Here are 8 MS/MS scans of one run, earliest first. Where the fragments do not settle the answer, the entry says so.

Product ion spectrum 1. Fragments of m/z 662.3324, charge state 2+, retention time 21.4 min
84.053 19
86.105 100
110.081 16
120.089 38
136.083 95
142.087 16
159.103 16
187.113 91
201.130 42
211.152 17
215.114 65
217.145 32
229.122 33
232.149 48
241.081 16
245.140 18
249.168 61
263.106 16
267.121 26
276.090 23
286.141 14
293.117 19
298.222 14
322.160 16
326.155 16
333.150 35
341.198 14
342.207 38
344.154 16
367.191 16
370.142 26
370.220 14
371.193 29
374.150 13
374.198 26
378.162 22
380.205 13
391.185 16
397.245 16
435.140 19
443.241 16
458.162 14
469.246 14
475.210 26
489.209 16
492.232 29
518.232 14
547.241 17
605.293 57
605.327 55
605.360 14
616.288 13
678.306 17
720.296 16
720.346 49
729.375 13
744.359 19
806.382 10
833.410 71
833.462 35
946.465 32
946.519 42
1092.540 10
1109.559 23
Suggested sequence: DVYIIDLMEGR
Chance of being right: 99%
Calculated monoisotopic mass: 1322.6540 Da | Mass error: -2.9 ppm | Matched intensity: 25% | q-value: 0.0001 | Neutral mass: 1322.650 Da | Residues the ladder does not order: D1-V2, D6-L7, M8-E9, G10-R11
Peak identities:
84.053 19 ?
86.105 100 ?
110.081 16 ?
120.089 38 ?
136.083 95 ?
142.087 16 ?
159.103 16 ?
187.113 91 a2
201.130 42 ?
211.152 17 ?
215.114 65 y2-NH3
217.145 32 ?
229.122 33 ?
232.149 48 ?
241.081 16 ?
245.140 18 ?
249.168 61 ?
263.106 16 ?
267.121 26 ?
276.090 23 ?
286.141 14 ?
293.117 19 ?
298.222 14 ?
322.160 16 ?
326.155 16 ?
333.150 35 ?
341.198 14 ?
342.207 38 ?
344.154 16 y3-NH3
367.191 16 ?
370.142 26 ?
370.220 14 ?
371.193 29 ?
374.150 13 ?
374.198 26 ?
378.162 22 b3
380.205 13 ?
391.185 16 ?
397.245 16 ?
435.140 19 ?
443.241 16 ?
458.162 14 ?
469.246 14 ?
475.210 26 y4-NH3
489.209 16 ?
492.232 29 y4
518.232 14 ?
547.241 17 ?
605.293 57 ?
605.327 55 ?
605.360 14 ?
616.288 13 ?
678.306 17 ?
720.296 16 ?
720.346 49 y6
729.375 13 ?
744.359 19 ?
806.382 10 ?
833.410 71 y7
833.462 35 ?
946.465 32 ?
946.519 42 y8
1092.540 10 b9
1109.559 23 y9

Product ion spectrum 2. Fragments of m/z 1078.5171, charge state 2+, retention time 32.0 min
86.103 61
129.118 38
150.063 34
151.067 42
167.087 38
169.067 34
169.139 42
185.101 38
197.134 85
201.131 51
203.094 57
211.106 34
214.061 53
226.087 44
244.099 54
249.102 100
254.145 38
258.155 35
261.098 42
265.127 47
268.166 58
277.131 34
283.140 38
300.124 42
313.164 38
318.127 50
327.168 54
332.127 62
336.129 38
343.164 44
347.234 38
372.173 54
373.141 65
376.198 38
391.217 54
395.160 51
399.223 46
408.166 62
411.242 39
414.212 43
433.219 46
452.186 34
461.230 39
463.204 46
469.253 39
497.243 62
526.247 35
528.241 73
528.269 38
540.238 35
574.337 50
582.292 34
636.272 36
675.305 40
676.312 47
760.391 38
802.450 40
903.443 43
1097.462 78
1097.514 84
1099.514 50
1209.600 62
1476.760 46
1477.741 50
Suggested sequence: TM(+15.99)SSGVTPVAMEFLDNLSIK
Chance of being right: 55%
Alternatives: TMSSGVTPVAM(+15.99)EFLDNLSIK (confidence 5%); anything else (confidence 40%)
Neutral mass: 2155.020 Da
Peak identities, assuming the first:
86.103 61 ?
129.118 38 ?
150.063 34 ?
151.067 42 ?
167.087 38 ?
169.067 34 ?
169.139 42 ?
185.101 38 ?
197.134 85 ?
201.131 51 ?
203.094 57 ?
211.106 34 ?
214.061 53 ?
226.087 44 ?
244.099 54 ?
249.102 100 ?
254.145 38 ?
258.155 35 ?
261.098 42 ?
265.127 47 ?
268.166 58 ?
277.131 34 ?
283.140 38 ?
300.124 42 ?
313.164 38 ?
318.127 50 ?
327.168 54 ?
332.127 62 ?
336.129 38 ?
343.164 44 ?
347.234 38 y3
372.173 54 ?
373.141 65 ?
376.198 38 ?
391.217 54 ?
395.160 51 ?
399.223 46 ?
408.166 62 ?
411.242 39 ?
414.212 43 ?
433.219 46 ?
452.186 34 ?
461.230 39 ?
463.204 46 ?
469.253 39 ?
497.243 62 ?
526.247 35 ?
528.241 73 ?
528.269 38 ?
540.238 35 ?
574.337 50 ?
582.292 34 ?
636.272 36 ?
675.305 40 ?
676.312 47 ?
760.391 38 ?
802.450 40 ?
903.443 43 ?
1097.462 78 ?
1097.514 84 ?
1099.514 50 ?
1209.600 62 y10
1476.760 46 y13
1477.741 50 ?

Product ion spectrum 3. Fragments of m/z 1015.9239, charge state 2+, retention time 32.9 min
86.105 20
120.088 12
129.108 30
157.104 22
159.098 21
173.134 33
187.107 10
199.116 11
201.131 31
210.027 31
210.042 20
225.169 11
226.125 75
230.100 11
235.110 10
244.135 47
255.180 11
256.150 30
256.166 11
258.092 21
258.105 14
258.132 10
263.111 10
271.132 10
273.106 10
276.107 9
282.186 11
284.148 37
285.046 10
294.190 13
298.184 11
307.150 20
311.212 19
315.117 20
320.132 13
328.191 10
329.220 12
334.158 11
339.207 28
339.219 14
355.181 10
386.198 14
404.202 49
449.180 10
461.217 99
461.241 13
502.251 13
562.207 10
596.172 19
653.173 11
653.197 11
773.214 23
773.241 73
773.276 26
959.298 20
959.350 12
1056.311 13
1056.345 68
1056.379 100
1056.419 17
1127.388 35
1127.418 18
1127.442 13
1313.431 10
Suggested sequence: YAEQNC(+57.02)QENHGQFFMK
Chance of being right: 60%
Alternatives: anything else (confidence 40%)
Neutral mass: 2029.833 Da
Peak identities:
86.105 20 ?
120.088 12 ?
129.108 30 ?
157.104 22 ?
159.098 21 ?
173.134 33 ?
187.107 10 ?
199.116 11 ?
201.131 31 ?
210.027 31 ?
210.042 20 ?
225.169 11 ?
226.125 75 ?
230.100 11 ?
235.110 10 b2
244.135 47 ?
255.180 11 ?
256.150 30 ?
256.166 11 ?
258.092 21 ?
258.105 14 ?
258.132 10 ?
263.111 10 ?
271.132 10 ?
273.106 10 ?
276.107 9 ?
282.186 11 ?
284.148 37 ?
285.046 10 ?
294.190 13 ?
298.184 11 ?
307.150 20 ?
311.212 19 ?
315.117 20 ?
320.132 13 ?
328.191 10 ?
329.220 12 ?
334.158 11 ?
339.207 28 ?
339.219 14 ?
355.181 10 ?
386.198 14 ?
404.202 49 ?
449.180 10 ?
461.217 99 ?
461.241 13 ?
502.251 13 ?
562.207 10 ?
596.172 19 ?
653.173 11 ?
653.197 11 ?
773.214 23 ?
773.241 73 ?
773.276 26 ?
959.298 20 ?
959.350 12 ?
1056.311 13 ?
1056.345 68 ?
1056.379 100 ?
1056.419 17 ?
1127.388 35 ?
1127.418 18 ?
1127.442 13 ?
1313.431 10 ?

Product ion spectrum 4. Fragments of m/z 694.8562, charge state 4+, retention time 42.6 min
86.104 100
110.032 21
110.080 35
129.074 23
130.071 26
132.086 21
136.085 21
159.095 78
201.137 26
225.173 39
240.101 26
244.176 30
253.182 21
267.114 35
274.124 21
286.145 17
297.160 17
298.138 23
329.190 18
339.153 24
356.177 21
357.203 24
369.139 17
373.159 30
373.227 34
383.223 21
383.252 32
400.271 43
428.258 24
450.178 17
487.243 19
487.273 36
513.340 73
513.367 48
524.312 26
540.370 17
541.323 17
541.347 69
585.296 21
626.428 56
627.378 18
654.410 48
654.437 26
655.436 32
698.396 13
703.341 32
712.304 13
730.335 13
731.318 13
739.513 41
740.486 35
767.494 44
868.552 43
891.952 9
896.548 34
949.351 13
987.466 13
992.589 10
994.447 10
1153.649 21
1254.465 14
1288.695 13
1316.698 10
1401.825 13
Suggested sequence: RLSALLLEQEYLEHSNLYDWLNG
Chance of being right: 90%
Calculated monoisotopic mass: 2775.3868 Da | Mass error: +3.2 ppm | Matched intensity: 24% | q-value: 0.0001 | Neutral mass: 2775.396 Da | Residues the ladder does not order: R1-A4, Q9-E10, L12-S15, N16-G23
Peak identities:
86.104 100 ?
110.032 21 ?
110.080 35 ?
129.074 23 ?
130.071 26 ?
132.086 21 ?
136.085 21 ?
159.095 78 ?
201.137 26 ?
225.173 39 ?
240.101 26 ?
244.176 30 ?
253.182 21 ?
267.114 35 ?
274.124 21 ?
286.145 17 y3-NH3
297.160 17 ?
298.138 23 ?
329.190 18 ?
339.153 24 ?
356.177 21 ?
357.203 24 ?
369.139 17 ?
373.159 30 ?
373.227 34 ?
383.223 21 ?
383.252 32 ?
400.271 43 ?
428.258 24 b4
450.178 17 ?
487.243 19 ?
487.273 36 ?
513.340 73 ?
513.367 48 ?
524.312 26 b5-NH3
540.370 17 ?
541.323 17 ?
541.347 69 b5
585.296 21 ?
626.428 56 a6
627.378 18 ?
654.410 48 ?
654.437 26 b6
655.436 32 ?
698.396 13 ?
703.341 32 ?
712.304 13 ?
730.335 13 ?
731.318 13 ?
739.513 41 a7
740.486 35 ?
767.494 44 b7
868.552 43 a8
891.952 9 b15++
896.548 34 b8
949.351 13 ?
987.466 13 ?
992.589 10 ?
994.447 10 y8
1153.649 21 b10
1254.465 14 ?
1288.695 13 ?
1316.698 10 b11
1401.825 13 ?

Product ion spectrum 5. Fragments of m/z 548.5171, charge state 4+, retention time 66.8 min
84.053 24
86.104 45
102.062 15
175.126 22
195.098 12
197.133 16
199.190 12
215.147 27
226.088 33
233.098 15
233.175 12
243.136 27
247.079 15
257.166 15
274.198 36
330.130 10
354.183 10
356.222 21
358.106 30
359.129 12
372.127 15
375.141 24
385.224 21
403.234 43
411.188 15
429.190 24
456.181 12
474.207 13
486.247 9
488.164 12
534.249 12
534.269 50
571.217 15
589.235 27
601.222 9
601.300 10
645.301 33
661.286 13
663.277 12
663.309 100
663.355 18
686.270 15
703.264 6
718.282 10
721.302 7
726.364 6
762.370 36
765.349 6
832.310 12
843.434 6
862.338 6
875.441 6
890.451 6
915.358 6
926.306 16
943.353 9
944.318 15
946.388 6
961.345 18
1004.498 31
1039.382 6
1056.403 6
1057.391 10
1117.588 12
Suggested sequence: QDMVDDQELLELVEMEVR
Chance of being right: 99%
Calculated monoisotopic mass: 2190.0184 Da | Mass error: +9.5 ppm | Matched intensity: 43% | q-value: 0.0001 | Neutral mass: 2190.039 Da | Residues the ladder does not order: Q1-V4, D6-Q7, E11-L12, E16-R18
Peak identities:
84.053 24 ?
86.104 45 ?
102.062 15 ?
175.126 22 ?
195.098 12 ?
197.133 16 ?
199.190 12 ?
215.147 27 ?
226.088 33 ?
233.098 15 ?
233.175 12 ?
243.136 27 ?
247.079 15 ?
257.166 15 y2-NH3
274.198 36 ?
330.130 10 internal VDD
354.183 10 ?
356.222 21 ?
358.106 30 b3-NH3
359.129 12 ?
372.127 15 ?
375.141 24 ?
385.224 21 y3-H2O
403.234 43 y3
411.188 15 ?
429.190 24 ?
456.181 12 ?
474.207 13 b4
486.247 9 ?
488.164 12 ?
534.249 12 ?
534.269 50 y4
571.217 15 b5-H2O
589.235 27 b5
601.222 9 ?
601.300 10 ?
645.301 33 y5-H2O
661.286 13 ?
663.277 12 ?
663.309 100 y5
663.355 18 ?
686.270 15 ?
703.264 6 ?
718.282 10 ?
721.302 7 ?
726.364 6 ?
762.370 36 y6
765.349 6 ?
832.310 12 b7
843.434 6 ?
862.338 6 ?
875.441 6 ?
890.451 6 ?
915.358 6 ?
926.306 16 ?
943.353 9 b8-H2O
944.318 15 b8-NH3
946.388 6 ?
961.345 18 b8
1004.498 31 y8
1039.382 6 ?
1056.403 6 ?
1057.391 10 ?
1117.588 12 y9

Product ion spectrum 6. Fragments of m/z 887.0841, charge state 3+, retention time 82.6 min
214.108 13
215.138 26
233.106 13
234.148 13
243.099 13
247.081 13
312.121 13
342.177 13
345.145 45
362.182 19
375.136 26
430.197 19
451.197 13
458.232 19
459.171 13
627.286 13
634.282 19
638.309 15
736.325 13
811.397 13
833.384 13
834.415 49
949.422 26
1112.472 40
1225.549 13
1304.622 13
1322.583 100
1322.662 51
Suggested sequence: ITNEMFIQMTQPIYDSLMNVDR
Chance of being right: 60%
Alternatives: ITNEMFIQM(+15.99)TQPIFDSLMNVDR (confidence 30%)
Neutral mass: 2658.230 Da
Peak identities, assuming the first:
214.108 13 ?
215.138 26 b2
233.106 13 ?
234.148 13 ?
243.099 13 ?
247.081 13 ?
312.121 13 ?
342.177 13 ?
345.145 45 ?
362.182 19 ?
375.136 26 ?
430.197 19 ?
451.197 13 ?
458.232 19 b4
459.171 13 ?
627.286 13 ?
634.282 19 ?
638.309 15 ?
736.325 13 b6
811.397 13 ?
833.384 13 y14-NH3++
834.415 49 y7
949.422 26 y8
1112.472 40 ?
1225.549 13 ?
1304.622 13 y11-H2O
1322.583 100 ?
1322.662 51 y11

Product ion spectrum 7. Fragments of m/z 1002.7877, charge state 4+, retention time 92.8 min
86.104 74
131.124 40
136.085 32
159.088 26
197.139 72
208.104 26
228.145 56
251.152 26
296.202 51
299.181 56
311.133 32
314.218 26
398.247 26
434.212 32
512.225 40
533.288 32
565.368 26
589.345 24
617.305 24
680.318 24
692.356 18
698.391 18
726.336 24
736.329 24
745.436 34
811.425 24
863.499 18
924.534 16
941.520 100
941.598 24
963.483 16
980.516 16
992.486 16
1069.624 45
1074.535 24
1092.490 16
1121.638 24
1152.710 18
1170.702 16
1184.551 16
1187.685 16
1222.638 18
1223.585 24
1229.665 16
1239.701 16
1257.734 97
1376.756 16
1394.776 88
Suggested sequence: IQGVVITHGTDTLEESAYFLNLVLHSTKPVVLVGAMR
Chance of being right: 90%
Calculated monoisotopic mass: 4007.1554 Da | Mass error: -8.4 ppm | Matched intensity: 29% | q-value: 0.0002 | Neutral mass: 4007.122 Da | Residues the ladder does not order: I1-V4, V5-T12, L13-L24, K28-V30, V31-L32, G34-R37
Peak identities:
86.104 74 ?
131.124 40 ?
136.085 32 ?
159.088 26 ?
197.139 72 ?
208.104 26 ?
228.145 56 ?
251.152 26 ?
296.202 51 ?
299.181 56 ?
311.133 32 ?
314.218 26 ?
398.247 26 b4
434.212 32 y4
512.225 40 ?
533.288 32 y5
565.368 26 internal PVVLVG
589.345 24 ?
617.305 24 ?
680.318 24 ?
692.356 18 ?
698.391 18 ?
726.336 24 ?
736.329 24 ?
745.436 34 y7
811.425 24 ?
863.499 18 ?
924.534 16 y9-NH3
941.520 100 ?
941.598 24 ?
963.483 16 ?
980.516 16 b27+++
992.486 16 ?
1069.624 45 ?
1074.535 24 ?
1092.490 16 ?
1121.638 24 ?
1152.710 18 y11-H2O
1170.702 16 y11
1184.551 16 ?
1187.685 16 ?
1222.638 18 b12
1223.585 24 ?
1229.665 16 ?
1239.701 16 y12-H2O
1257.734 97 y12
1376.756 16 y13-H2O
1394.776 88 y13

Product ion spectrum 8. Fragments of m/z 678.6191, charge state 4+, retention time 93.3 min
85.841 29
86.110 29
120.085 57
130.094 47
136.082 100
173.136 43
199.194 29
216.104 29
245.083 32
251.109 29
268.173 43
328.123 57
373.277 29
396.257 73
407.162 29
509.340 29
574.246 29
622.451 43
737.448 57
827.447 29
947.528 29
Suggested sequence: KPAVILDLDETVLNTFDYAGYLIK
Chance of being right: 60%
Alternatives: anything else (confidence 40%)
Neutral mass: 2710.447 Da
Peak identities:
85.841 29 ?
86.110 29 ?
120.085 57 ?
130.094 47 ?
136.082 100 ?
173.136 43 ?
199.194 29 ?
216.104 29 ?
245.083 32 ?
251.109 29 ?
268.173 43 ?
328.123 57 ?
373.277 29 y3
396.257 73 b4
407.162 29 ?
509.340 29 b5
574.246 29 ?
622.451 43 ?
737.448 57 b7
827.447 29 ?
947.528 29 ?

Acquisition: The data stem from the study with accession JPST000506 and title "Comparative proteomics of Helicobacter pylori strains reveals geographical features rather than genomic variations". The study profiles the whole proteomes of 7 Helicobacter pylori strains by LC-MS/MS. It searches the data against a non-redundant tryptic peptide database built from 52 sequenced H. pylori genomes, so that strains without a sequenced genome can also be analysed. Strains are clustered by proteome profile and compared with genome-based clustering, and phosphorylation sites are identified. The sample: organism: Helicobacter pylori. Enzyme used for proteolysis: trypsin.